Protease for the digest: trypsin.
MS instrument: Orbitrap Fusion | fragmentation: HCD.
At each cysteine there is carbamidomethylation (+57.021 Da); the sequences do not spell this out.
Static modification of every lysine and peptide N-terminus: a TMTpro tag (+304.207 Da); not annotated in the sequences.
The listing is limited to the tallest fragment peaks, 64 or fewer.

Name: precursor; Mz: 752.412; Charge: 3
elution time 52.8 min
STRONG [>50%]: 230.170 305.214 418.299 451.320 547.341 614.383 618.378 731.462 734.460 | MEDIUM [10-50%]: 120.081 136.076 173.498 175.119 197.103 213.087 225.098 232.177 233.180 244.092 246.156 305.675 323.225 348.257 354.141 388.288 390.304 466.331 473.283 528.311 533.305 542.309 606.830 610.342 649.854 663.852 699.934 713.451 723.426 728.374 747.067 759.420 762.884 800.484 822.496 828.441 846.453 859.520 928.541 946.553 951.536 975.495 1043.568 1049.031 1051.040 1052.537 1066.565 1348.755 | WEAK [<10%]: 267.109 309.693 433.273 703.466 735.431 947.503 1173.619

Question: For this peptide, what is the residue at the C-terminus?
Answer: The residue is lysine (K).

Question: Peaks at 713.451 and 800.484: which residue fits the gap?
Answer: The separation is 87.033, consistent with serine (S) at residue mass 87.032.

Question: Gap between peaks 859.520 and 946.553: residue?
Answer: Taking the difference yields 87.033, in agreement with serine (S), residue mass 87.032.

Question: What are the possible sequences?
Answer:
1. IEALQSHENESVYK, 0.99

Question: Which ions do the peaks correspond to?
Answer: y1 451.320, y2 614.383, y3 713.451, y4 800.484, y6 1043.568, y10^2 762.884, b1 418.299, b2 547.341, b3 618.378, b4 731.462, b5 859.520, b6 946.553, b7^2 542.309, b8^2 606.830, b9^2 663.852, b10^2 728.374, b6-H2O 928.541, b7-H2O^2 533.305, a1 390.304, a4 703.466, int(SH-CO) 197.103, int(SH) 225.098, int(EN) 244.092, int(HE) 267.109, int(SHE) 354.141, Y immonium 136.076, tag ion 305.214
Probable second peptide in the scan: IEPDSESQDEVIHNIAR/3 at m/z 752.72, with y1 175.119, y2 246.156, y4 473.283, y5 610.342, y6 723.426, b4 759.420, y7 822.496, b5 846.453, y8 951.536, b6 975.495, y9 1066.565